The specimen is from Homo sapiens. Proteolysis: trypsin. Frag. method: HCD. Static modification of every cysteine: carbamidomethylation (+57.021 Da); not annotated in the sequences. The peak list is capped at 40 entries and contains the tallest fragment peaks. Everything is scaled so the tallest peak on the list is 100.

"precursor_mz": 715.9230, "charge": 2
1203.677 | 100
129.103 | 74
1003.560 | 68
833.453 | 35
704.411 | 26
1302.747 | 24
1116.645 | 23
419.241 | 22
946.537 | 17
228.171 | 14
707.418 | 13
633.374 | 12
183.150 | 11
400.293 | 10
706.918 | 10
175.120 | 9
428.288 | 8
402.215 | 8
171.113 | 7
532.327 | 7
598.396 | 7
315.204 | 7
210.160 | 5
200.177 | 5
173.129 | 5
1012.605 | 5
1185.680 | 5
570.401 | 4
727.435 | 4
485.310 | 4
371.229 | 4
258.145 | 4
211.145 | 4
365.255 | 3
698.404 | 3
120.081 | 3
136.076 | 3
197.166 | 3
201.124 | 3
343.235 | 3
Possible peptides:
- KVSLGLEATLPFR (99%)
Calculated mass: 1429.8293 Da; Explained intensity: 82%; Protein: Protocadherin alpha-C2 (PCDHAC2, Q9Y5I4); Protein positions: 399-411; Organism: Homo sapiens
Assigned peaks:
120.081: immonium F
171.113: internal-LG
173.129: internal-SL-28
175.120: y1
200.177: a2
201.124: internal-SL
210.160: b2-18
211.145: b2-17
228.171: b2
258.145: internal-SLG
315.204: b3
371.229: internal-SLGL
400.293: a4
402.215: y3-17
419.241: y3
428.288: b4
485.310: b5
532.327: y4
570.401: a6
598.396: b6
633.374: y5
704.411: y6
706.918: parent-18^2
707.418: parent-18^2 iso1
727.435: b7
833.453: y7
946.537: y8
1003.560: y9
1012.605: b10
1116.645: y10
1203.677: y11
1302.747: y12